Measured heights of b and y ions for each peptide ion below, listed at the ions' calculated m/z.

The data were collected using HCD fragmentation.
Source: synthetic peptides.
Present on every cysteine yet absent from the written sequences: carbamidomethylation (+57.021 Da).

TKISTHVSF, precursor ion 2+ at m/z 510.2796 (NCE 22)
* 166.09;11 "y1"
* 230.15;61 "b2"
* 253.12;38 "y2"
* 334.69;7 "b6^2"
* 343.23;17 "b3"
* 352.19;5 "y3"
* 384.22;24 "b7^2"
* 427.74;51 "b8^2"
* 430.27;5 "b4"
* 459.76;10 "y8^2"
* 489.25;7 "y4"
* 531.31;4 "b5"
* 590.29;9 "y5"
* 668.37;14 "b6"
* 677.33;39 "y6"
* 767.44;40 "b7"
* 790.41;100 "y7"
* 854.47;5 "b8"

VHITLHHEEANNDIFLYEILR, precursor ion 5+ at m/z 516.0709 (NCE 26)
* 175.12;9 "y1"
* 237.13;11 "b2"
* 288.20;14 "y2"
* 347.20;7 "y5^2"
* 350.22;3 "b3"
* 401.29;29 "y3"
* 427.88;2 "b11^3"
* 465.90;5 "b12^3"
* 504.24;29 "b13^3"
* 530.33;44 "y4"
* 548.78;9 "b9^2"
* 584.30;11 "b10^2"
* 641.32;22 "b11^2"
* 693.39;56 "y5"
* 698.34;10 "b12^2"
* 755.86;100 "b13^2"
* 806.48;22 "y6"
* 812.40;37 "b14^2"
* 885.93;21 "b15^2"
* 953.55;10 "y7"

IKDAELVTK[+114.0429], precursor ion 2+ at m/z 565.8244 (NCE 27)
* 242.19;11 "b2"
* 261.16;45 "y1"
* 357.21;5 "b3"
* 362.20;100 "y2"
* 428.25;2 "b4"
* 461.27;20 "y3"
* 557.29;17 "b5"
* 574.36;9 "y4"
* 670.38;22 "b6"
* 703.40;5 "y5"
* 769.45;52 "b7"
* 774.44;5 "y6"
* 870.49;24 "b8"
* 889.46;21 "y7"
* 1017.56;5 "y8"

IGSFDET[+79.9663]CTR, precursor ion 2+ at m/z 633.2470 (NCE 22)
* 171.11;25 "b2"
* 175.12;16 "y1"
* 258.14;33 "b3"
* 276.17;11 "y2"
* 405.21;11 "b4"
* 436.20;26 "y3"
* 504.68;28 "y7^2"
* 520.24;37 "b5"
* 548.19;96 "y8^2"
* 576.71;51 "y9^2"
* 617.21;19 "y4"
* 746.25;41 "y5"
* 861.28;100 "y6"
* 1008.35;40 "y7"
* 1095.38;31 "y8"
* 1152.40;66 "y9"

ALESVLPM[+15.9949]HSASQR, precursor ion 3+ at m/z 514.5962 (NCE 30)
* 175.12;3 "y1"
* 185.13;37 "b2"
* 314.17;4 "b3"
* 343.17;5 "y6^2"
* 390.21;3 "y3"
* 416.69;5 "y7^2"
* 461.25;5 "y4"
* 465.22;100 "y8^2"
* 521.76;34 "y9^2"
* 548.28;12 "y5"
* 571.29;4 "y10^2"
* 614.81;21 "y11^2"
* 679.33;24 "y12^2"
* 685.34;19 "y6"
* 832.37;3 "y7"
* 929.43;41 "y8"
* 1042.51;4 "y9"

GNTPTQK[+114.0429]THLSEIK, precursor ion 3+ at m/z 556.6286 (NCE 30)
* 147.11;9 "y1"
* 172.07;26 "b2"
* 260.20;18 "y2"
* 273.12;14 "b3"
* 363.71;2 "y6^2"
* 389.24;1 "y3"
* 414.23;2 "y7^2"
* 476.27;7 "y4"
* 535.30;4 "y8^2"
* 589.36;5 "y5"
* 599.33;6 "y9^2"
* 649.86;21 "y10^2"
* 698.38;100 "y11^2"
* 726.41;5 "y6"
* 748.91;14 "y12^2"
* 827.46;6 "y7"
* 1069.60;3 "y8"
* 1197.66;1 "y9"

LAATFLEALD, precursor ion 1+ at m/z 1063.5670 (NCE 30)
* 185.13;23 "b2"
* 256.17;38 "b3"
* 357.21;50 "b4"
* 504.28;100 "b5"
* 617.37;35 "b6"
* 746.41;54 "b7"
* 817.45;50 "b8"

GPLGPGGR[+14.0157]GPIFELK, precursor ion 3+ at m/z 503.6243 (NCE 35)
* 147.11;44 "y1"
* 155.08;100 "b2"
* 260.20;51 "y2"
* 268.17;10 "b3"
* 325.19;17 "b4"
* 353.70;5 "b8^2"
* 382.21;2 "b9^2"
* 389.24;6 "y3"
* 515.81;2 "y9^2"
* 536.31;11 "y4"
* 544.32;4 "y10^2"
* 592.84;40 "y11^2"
* 621.35;88 "y12^2"
* 649.39;13 "y5"
* 677.90;32 "y13^2"
* 706.40;14 "b8"
* 803.47;3 "y7"
* 1087.63;4 "y10"

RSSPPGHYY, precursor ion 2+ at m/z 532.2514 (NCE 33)
* 182.08;4 "y1"
* 244.14;1 "b2"
* 331.17;6 "b3"
* 345.14;19 "y2"
* 360.18;100 "b7^2"
* 428.23;8 "b4"
* 441.71;20 "b8^2"
* 482.20;5 "y3"
* 525.28;2 "b5"
* 539.22;1 "y4"
* 582.30;99 "b6"
* 636.28;2 "y5"
* 719.36;50 "b7"
* 733.33;4 "y6"

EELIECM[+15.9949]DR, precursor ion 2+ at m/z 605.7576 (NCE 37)
* 175.12;46 "y1"
* 259.09;100 "b2"
* 290.15;12 "y2"
* 372.18;16 "b3"
* 437.18;9 "y3"
* 597.21;34 "y4"
* 726.25;75 "y5"
* 839.34;28 "y6"
* 952.42;9 "y7"

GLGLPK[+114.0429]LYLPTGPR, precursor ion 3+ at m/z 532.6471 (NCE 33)
* 171.11;12 "b2"
* 175.12;1 "y1"
* 228.13;27 "b3"
* 264.15;26 "y5^2"
* 272.17;1 "y2"
* 320.69;2 "y6^2"
* 329.19;6 "y3"
* 341.22;5 "b4"
* 430.24;14 "y4"
* 527.29;100 "y5"
* 579.84;3 "y9^2"
* 628.36;80 "y10^2"
* 640.38;13 "y6"
* 680.41;3 "b6"
* 793.49;5 "b7"
* 803.44;15 "y7"
* 916.53;13 "y8"
* 956.56;9 "b8"
* 1069.64;2 "b9"
* 1158.66;2 "y9"
* 1255.72;1 "y10"

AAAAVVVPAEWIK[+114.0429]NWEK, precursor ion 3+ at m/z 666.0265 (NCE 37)
* 143.08;88 "b2"
* 147.11;13 "y1"
* 214.12;100 "b3"
* 276.16;9 "y2"
* 285.16;45 "b4"
* 384.22;20 "b5"
* 462.23;11 "y3"
* 483.29;9 "b6"
* 576.28;35 "y4"
* 707.86;41 "y10^2"
* 757.39;6 "y11^2"
* 818.42;61 "y5"
* 931.50;31 "y6"
* 1117.58;29 "y7"
* 1246.62;22 "y8"
* 1317.66;18 "y9"
* 1414.71;44 "y10"
* 1513.78;3 "y11"

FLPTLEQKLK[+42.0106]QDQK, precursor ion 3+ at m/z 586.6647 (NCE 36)
* 147.11;31 "y1"
* 261.16;45 "b2"
* 275.17;76 "y2"
* 390.20;30 "y3"
* 465.27;7 "y7^2"
* 518.26;46 "y4"
* 529.30;17 "y8^2"
* 593.82;20 "y9^2"
* 650.37;86 "y10^2"
* 688.36;80 "y5"
* 700.89;84 "y11^2"
* 701.39;33 "b6"
* 749.42;100 "y12^2"
* 801.45;82 "y6"
* 929.54;64 "y7"
* 1057.60;32 "y8"
* 1186.64;31 "y9"
* 1299.73;10 "y10"
* 1400.77;6 "y11"

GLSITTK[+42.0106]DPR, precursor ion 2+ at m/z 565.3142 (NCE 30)
* 171.11;17 "b2"
* 175.12;3 "y1"
* 258.14;23 "b3"
* 272.17;100 "y2"
* 380.20;5 "y6^2"
* 387.20;5 "y3"
* 436.75;1 "y7^2"
* 472.28;3 "b5"
* 480.26;1 "y8^2"
* 557.30;10 "y4"
* 658.35;25 "y5"
* 759.40;84 "y6"
* 858.46;2 "b8"
* 872.48;14 "y7"
* 959.52;25 "y8"